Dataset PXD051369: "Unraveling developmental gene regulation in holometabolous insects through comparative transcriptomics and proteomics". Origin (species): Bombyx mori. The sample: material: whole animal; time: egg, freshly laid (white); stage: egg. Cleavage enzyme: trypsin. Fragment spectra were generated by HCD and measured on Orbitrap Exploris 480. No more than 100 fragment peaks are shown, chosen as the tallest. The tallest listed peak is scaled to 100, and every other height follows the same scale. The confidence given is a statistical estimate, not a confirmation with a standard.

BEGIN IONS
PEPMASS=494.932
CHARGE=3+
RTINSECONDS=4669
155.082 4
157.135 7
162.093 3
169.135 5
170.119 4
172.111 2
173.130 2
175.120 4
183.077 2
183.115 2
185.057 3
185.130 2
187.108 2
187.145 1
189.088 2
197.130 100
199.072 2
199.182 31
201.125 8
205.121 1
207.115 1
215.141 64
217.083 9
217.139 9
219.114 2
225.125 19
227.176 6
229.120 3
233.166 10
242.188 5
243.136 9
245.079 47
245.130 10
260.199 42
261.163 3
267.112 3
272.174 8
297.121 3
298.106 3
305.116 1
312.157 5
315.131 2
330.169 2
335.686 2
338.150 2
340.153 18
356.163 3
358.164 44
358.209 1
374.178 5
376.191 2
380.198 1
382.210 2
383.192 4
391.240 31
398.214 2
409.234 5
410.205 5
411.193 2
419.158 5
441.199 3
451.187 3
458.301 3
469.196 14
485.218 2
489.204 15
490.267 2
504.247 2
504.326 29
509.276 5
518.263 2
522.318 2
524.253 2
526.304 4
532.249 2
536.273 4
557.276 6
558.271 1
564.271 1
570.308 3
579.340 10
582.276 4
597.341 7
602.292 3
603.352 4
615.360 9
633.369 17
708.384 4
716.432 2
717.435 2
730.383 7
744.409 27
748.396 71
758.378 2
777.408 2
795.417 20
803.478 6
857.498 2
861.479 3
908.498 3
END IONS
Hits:
1. QADIFISEGLHPR - 90%
PTMs: none | Matched intensity: 10% | Backbone bonds with an ion: 9 of 12 | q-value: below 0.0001 | Source protein: Chaperonin subunit 6a zeta (692796, Q2F6C3) | Neutral mass: 1481.774 Da | Residues the ladder does not order: Q1-D3, I4-F5
Peak labels: y1 at 175.12; y2 at 272.17; y3 at 409.23; y3²⁺ at 205.12; y4 at 522.32; y5 at 579.34; y6 at 708.38; y7 at 795.42; y7²⁺ at 398.21; y8 at 908.50; b3 at 315.13; y7-H2O at 777.41; b2-NH3 at 183.08; b3-H2O at 297.12; b3-NH3 at 298.11; b4-H2O at 410.21; b4-NH3 at 411.19; b5-H2O at 557.28; b7-NH3 at 758.38; a2 at 172.11
Likely interfering peptide: EIDELMLK (2+, m/z 495.76): b2 at 243.14; y2 at 260.20; b3 at 358.16; y3 at 391.24; y4 at 504.33; y5 at 633.37; y6 at 748.40; y7 at 861.48